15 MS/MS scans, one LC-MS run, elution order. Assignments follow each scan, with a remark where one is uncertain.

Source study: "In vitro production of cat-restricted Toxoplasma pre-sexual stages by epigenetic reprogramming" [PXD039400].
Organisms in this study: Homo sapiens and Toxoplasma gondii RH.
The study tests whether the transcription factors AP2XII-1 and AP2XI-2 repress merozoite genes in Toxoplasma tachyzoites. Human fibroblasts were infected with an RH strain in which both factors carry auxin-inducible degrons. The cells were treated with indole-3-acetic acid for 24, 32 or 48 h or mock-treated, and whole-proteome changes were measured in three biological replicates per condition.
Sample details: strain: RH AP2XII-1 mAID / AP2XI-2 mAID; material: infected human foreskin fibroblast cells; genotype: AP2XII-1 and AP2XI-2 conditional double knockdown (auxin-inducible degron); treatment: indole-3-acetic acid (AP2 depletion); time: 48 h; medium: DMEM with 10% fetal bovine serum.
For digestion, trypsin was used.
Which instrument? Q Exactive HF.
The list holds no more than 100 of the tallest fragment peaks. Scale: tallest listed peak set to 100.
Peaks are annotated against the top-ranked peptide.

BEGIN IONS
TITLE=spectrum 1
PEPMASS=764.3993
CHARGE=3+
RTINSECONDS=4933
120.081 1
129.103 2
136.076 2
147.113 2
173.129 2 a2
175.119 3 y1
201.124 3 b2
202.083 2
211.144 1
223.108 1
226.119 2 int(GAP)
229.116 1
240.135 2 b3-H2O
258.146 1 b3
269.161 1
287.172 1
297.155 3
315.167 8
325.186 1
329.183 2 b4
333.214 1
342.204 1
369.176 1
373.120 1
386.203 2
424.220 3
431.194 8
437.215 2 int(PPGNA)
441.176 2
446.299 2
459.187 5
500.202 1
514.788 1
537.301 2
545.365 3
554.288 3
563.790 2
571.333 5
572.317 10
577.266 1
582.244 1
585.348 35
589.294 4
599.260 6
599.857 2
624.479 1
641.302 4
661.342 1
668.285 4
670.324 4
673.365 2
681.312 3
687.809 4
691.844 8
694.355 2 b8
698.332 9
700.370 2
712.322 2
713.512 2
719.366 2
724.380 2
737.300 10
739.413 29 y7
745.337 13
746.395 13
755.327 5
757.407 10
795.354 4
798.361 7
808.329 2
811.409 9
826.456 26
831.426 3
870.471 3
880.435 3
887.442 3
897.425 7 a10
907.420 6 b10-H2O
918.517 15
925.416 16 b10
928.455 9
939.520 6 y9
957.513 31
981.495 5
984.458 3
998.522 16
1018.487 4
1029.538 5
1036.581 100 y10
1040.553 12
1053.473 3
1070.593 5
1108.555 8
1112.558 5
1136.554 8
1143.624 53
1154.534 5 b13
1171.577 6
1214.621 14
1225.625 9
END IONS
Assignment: VTGAPPGNAC(cam)ASAVPLSPAPEVAR as its M+2 isotope (90%)

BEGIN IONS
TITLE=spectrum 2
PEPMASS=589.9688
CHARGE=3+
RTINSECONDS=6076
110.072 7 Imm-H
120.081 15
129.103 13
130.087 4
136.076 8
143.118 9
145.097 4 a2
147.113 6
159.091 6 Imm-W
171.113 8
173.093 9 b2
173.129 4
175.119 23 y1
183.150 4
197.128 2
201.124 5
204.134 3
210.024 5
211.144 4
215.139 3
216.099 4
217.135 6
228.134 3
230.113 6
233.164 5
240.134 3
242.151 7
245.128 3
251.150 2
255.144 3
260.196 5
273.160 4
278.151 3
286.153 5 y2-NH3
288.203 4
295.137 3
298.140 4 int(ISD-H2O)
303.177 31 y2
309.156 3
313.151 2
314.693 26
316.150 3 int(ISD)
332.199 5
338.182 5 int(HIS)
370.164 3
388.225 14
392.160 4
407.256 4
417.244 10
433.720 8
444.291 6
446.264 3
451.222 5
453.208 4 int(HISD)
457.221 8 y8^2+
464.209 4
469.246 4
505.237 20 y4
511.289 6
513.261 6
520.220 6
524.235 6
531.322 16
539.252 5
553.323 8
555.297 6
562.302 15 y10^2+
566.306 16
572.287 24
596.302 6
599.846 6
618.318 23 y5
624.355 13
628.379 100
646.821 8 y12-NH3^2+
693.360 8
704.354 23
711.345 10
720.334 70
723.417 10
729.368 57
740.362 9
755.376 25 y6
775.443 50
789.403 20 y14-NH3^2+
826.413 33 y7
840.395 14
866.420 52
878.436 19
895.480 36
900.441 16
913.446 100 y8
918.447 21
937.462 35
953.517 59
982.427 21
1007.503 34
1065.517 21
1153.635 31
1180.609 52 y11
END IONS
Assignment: TAVWEGPISAHISDQR as its M+1 isotope (99%)

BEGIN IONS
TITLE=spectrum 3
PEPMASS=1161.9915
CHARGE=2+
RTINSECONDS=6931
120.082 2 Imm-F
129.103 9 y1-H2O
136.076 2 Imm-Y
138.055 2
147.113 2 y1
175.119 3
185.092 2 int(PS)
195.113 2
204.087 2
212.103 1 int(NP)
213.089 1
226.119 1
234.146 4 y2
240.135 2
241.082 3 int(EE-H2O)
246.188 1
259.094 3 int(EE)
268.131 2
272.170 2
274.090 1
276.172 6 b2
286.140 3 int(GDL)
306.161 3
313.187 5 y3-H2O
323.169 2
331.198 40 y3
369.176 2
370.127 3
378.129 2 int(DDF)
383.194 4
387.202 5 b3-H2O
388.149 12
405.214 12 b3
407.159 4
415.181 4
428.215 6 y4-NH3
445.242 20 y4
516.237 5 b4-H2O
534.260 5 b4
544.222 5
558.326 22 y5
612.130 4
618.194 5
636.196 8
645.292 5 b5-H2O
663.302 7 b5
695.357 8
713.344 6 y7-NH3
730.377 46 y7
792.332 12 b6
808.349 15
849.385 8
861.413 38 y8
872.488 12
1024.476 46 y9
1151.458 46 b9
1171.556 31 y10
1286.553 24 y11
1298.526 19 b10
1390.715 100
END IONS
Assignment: FKEEEEEDDFYMGDLNPSK as its M+1 isotope (99%)

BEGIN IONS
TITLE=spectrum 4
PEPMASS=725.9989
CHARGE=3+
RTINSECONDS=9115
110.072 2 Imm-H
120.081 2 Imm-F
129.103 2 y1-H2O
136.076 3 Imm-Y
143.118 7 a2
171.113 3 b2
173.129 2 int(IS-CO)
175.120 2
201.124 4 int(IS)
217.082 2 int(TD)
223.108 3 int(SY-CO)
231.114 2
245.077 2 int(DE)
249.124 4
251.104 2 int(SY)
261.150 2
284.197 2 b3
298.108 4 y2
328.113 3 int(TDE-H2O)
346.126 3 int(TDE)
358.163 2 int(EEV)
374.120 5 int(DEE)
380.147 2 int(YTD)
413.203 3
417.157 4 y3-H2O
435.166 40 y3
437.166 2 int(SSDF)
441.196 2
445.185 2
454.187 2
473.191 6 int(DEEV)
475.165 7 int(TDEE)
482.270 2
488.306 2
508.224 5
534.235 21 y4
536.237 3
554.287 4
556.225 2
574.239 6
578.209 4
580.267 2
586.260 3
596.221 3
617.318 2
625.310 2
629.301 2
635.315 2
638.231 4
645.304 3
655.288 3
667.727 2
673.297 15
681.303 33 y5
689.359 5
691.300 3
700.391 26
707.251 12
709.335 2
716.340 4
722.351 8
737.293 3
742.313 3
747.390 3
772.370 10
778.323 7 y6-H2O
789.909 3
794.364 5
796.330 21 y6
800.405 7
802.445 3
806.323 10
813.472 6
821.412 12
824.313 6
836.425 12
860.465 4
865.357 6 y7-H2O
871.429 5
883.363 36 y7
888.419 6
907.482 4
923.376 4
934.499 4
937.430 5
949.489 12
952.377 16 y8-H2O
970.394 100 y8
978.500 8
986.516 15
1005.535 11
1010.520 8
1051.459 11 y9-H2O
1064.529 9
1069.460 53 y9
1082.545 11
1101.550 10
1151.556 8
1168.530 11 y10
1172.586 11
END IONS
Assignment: GIISYTDEEVVSSDFVHC(triox)K (35%) / something else (65%)

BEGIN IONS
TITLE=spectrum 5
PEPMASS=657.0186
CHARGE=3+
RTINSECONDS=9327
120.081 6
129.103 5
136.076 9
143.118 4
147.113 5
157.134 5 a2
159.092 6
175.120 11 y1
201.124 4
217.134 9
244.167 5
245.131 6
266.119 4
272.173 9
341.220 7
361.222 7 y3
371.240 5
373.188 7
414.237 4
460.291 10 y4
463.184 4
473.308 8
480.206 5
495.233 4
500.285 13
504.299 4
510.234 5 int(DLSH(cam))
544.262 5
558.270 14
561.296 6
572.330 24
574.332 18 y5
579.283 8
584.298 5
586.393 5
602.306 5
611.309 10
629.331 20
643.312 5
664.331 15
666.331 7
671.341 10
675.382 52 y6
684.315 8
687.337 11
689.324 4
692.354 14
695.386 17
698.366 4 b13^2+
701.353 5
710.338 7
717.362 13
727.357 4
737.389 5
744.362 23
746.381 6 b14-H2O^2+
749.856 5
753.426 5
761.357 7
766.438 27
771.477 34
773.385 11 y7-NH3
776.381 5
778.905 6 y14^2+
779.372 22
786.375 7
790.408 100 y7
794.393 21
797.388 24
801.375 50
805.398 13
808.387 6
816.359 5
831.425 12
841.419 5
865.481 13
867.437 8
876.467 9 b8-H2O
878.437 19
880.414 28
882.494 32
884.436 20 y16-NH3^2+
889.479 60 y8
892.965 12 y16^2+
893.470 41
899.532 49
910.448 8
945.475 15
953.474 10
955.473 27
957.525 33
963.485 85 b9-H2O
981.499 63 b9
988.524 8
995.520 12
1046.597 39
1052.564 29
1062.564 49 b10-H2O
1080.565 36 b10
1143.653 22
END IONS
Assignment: ALDLSH(cam)VTSVVDTNVSVR (70%) / something else (30%)

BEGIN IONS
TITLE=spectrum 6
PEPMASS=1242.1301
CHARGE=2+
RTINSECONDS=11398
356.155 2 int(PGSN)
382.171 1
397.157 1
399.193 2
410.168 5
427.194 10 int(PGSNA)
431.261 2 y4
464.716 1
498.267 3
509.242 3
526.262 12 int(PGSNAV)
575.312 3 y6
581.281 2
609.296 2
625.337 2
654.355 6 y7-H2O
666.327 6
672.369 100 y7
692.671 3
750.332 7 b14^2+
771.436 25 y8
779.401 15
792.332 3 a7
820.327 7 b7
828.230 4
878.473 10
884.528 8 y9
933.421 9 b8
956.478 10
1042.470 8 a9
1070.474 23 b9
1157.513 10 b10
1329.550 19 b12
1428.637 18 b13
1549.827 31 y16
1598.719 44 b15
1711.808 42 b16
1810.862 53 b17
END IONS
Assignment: AFDQDGWLHSGDVAVIVPGSNAVK as its M+1 isotope (99%)

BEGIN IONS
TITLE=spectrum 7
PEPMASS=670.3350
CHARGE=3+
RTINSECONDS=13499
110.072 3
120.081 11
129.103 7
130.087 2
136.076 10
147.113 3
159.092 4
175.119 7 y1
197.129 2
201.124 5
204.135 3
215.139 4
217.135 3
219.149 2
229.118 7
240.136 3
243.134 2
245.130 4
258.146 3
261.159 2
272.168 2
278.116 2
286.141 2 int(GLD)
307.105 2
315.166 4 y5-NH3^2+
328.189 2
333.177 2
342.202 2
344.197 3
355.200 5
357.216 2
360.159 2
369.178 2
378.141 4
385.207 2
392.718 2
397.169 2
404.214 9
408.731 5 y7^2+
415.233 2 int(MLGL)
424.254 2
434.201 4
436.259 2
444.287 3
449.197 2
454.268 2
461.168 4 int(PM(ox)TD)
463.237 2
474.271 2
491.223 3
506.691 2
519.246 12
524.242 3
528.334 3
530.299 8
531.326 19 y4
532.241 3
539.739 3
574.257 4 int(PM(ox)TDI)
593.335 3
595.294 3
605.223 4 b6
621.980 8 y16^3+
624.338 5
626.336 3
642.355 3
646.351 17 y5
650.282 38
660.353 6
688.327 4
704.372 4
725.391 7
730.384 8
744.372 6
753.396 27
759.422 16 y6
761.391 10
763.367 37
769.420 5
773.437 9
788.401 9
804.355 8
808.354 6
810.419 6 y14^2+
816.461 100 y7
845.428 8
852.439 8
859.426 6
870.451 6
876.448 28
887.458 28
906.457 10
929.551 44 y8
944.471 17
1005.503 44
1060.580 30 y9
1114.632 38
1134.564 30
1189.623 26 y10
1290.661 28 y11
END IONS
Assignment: SGPM(ox)TDITEMLGLDKLDR as its M+1 isotope (98%)

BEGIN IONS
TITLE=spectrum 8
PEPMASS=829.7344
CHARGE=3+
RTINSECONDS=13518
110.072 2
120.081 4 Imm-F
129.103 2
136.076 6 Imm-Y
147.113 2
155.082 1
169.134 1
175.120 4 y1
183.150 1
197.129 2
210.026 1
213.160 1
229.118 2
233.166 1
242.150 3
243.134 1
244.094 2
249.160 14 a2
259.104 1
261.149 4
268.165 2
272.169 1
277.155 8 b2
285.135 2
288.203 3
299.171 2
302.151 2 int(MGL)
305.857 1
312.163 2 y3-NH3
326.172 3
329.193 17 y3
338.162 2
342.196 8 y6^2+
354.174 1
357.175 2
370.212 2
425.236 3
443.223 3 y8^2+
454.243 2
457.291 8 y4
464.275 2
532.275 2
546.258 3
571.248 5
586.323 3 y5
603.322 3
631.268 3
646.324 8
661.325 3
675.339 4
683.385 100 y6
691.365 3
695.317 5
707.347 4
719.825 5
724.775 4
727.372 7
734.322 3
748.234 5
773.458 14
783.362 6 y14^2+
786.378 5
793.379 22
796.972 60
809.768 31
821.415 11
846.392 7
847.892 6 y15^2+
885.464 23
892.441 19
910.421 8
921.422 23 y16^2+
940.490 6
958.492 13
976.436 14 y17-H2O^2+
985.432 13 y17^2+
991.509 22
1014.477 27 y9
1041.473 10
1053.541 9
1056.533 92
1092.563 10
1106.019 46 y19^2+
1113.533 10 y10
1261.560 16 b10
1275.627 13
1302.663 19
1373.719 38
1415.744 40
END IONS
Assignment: YILQQFEEMGLVESDPEKPGR + a sodium ion in place of a proton (+21.982 Da) (site open) (90%)

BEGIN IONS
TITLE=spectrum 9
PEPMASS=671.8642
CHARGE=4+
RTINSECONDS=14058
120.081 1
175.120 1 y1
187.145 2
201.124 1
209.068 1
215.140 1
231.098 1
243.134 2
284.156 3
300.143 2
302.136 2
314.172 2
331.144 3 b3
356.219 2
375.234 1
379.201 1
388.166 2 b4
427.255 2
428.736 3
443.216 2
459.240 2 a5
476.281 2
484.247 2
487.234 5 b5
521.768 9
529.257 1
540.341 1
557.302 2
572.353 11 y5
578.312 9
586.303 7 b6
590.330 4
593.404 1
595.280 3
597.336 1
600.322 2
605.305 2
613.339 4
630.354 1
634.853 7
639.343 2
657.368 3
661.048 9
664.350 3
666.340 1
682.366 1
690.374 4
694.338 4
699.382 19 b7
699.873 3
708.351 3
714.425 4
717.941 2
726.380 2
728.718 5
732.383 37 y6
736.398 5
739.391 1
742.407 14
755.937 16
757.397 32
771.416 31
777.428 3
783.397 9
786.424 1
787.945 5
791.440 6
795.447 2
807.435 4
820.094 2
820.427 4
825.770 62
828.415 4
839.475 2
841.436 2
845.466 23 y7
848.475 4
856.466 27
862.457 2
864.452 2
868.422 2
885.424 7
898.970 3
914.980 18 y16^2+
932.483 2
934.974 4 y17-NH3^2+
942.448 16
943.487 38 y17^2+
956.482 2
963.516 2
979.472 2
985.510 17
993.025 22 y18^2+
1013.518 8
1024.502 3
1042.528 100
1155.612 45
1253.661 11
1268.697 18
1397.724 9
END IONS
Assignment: C(cam)AVGVVLVGPERPGYANVLC(cam)GLVQR as its M+1 isotope (90%)

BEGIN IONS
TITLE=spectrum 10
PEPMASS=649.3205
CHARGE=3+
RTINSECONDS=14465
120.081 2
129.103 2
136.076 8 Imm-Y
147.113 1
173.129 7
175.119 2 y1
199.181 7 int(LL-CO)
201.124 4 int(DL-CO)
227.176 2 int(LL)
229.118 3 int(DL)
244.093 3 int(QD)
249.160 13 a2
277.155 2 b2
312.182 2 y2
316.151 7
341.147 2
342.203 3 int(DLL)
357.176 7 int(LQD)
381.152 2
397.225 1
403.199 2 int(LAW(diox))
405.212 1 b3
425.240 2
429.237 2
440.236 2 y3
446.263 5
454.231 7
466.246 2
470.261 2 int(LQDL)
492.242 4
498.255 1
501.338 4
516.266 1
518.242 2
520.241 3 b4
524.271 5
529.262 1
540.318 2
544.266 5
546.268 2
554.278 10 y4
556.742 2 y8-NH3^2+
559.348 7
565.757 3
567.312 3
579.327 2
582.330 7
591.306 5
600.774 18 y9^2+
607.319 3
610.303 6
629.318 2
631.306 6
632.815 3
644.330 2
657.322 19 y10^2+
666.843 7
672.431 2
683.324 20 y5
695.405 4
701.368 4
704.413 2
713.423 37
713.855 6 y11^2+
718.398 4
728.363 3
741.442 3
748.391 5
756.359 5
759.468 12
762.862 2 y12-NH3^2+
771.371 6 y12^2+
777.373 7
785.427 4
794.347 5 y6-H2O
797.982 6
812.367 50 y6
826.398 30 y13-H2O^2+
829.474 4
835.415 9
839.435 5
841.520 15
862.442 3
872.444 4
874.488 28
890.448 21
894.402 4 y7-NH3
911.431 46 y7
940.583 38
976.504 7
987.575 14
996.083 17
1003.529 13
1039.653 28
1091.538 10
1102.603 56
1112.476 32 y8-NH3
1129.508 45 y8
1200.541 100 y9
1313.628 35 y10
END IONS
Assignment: YLQDLLAW(diox)VEENQHR (90%)

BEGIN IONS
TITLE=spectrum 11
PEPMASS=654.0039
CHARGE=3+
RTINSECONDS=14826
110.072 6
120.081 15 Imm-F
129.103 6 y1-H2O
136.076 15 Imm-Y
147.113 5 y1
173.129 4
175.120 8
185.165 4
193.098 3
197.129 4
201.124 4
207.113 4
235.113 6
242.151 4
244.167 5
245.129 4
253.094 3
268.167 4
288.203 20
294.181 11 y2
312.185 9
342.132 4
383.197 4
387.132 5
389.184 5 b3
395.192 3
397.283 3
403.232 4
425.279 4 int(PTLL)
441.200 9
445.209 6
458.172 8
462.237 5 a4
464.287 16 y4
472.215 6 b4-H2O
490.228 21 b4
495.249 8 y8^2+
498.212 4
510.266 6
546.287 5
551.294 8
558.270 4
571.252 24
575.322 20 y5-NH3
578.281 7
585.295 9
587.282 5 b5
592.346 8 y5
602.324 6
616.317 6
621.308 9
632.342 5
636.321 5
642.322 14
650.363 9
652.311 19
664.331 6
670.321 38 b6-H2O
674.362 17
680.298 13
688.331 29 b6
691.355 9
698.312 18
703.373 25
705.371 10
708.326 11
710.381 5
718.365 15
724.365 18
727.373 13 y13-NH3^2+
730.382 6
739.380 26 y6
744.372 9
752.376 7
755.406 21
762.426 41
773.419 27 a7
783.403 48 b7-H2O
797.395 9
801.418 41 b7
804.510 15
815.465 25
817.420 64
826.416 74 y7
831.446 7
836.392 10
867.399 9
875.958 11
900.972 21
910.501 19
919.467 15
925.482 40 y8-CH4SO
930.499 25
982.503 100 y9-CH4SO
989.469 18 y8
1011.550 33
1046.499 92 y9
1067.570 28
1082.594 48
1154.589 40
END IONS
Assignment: LGW(diox)TPTLLGYSM(ox)QGLFK (85%) / something else (15%)

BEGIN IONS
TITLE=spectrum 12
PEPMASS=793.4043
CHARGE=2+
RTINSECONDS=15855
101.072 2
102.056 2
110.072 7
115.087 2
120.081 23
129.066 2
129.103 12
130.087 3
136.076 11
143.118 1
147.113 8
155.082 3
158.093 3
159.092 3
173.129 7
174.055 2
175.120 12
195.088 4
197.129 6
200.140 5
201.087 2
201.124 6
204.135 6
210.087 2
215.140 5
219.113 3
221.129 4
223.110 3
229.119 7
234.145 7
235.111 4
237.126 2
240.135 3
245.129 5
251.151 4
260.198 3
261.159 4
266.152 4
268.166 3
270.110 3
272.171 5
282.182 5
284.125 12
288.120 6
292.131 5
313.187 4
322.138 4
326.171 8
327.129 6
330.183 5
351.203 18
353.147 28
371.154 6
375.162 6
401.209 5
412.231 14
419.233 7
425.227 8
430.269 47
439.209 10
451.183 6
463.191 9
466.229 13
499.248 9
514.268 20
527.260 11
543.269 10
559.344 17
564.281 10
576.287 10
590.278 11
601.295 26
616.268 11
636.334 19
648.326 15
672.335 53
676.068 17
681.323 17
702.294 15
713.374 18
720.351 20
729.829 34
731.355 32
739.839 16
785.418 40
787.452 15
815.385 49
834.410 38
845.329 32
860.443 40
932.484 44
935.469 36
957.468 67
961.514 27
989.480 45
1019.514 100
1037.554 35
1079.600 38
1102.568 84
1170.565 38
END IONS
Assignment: no reliable match

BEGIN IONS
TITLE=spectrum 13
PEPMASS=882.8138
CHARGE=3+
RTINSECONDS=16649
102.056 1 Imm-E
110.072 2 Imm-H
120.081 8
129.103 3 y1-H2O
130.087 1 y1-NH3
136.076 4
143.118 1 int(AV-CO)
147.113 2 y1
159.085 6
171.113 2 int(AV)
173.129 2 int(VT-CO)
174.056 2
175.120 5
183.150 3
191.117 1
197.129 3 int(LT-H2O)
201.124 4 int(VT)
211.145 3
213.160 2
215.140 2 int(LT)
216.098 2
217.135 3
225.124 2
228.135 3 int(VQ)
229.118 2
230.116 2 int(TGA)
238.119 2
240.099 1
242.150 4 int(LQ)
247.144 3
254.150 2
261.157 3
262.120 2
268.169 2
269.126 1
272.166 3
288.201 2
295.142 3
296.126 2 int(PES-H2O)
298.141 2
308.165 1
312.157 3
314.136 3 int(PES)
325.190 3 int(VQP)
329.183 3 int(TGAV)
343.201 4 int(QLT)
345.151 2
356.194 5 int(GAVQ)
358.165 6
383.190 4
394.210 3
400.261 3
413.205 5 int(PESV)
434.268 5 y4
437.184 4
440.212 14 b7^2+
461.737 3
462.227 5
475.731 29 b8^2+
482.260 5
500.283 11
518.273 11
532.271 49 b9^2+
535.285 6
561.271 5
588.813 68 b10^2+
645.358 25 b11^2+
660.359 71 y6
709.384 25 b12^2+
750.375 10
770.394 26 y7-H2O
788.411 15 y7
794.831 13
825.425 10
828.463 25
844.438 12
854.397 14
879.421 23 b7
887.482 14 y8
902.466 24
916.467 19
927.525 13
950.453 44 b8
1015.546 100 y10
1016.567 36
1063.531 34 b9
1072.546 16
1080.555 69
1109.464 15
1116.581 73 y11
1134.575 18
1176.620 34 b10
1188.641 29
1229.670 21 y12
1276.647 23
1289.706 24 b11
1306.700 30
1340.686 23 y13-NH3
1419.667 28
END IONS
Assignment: VSSHW(diox)LHALLLQLTGAVQPESVTK (80%) / something else (20%)

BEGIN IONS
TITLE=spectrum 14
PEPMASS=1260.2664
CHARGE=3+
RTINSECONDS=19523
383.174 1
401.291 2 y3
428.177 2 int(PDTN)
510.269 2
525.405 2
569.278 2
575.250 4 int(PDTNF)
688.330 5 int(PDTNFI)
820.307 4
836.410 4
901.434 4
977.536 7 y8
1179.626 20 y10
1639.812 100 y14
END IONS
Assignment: LEPDTNFIFETSEDC(cam)QVLPTFDAMGFKEDLLR as its M+1 isotope (55%) / something else (45%)

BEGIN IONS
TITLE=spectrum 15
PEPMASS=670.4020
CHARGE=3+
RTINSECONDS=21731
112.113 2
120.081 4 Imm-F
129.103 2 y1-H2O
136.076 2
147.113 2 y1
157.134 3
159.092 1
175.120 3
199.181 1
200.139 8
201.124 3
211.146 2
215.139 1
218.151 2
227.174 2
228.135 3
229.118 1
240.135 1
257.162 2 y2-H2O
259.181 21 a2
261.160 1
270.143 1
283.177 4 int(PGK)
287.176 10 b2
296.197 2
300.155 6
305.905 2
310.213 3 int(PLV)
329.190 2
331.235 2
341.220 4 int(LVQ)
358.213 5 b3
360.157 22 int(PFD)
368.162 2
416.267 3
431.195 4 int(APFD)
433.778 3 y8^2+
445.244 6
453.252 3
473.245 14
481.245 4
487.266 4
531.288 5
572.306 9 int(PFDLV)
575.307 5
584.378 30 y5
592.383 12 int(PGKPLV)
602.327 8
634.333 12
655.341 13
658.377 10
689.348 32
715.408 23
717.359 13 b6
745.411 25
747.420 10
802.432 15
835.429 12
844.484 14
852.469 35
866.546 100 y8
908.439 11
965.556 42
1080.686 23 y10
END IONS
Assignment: (+26)-FLAPFDLVTIPGKPLVQK (40%) / something else (60%)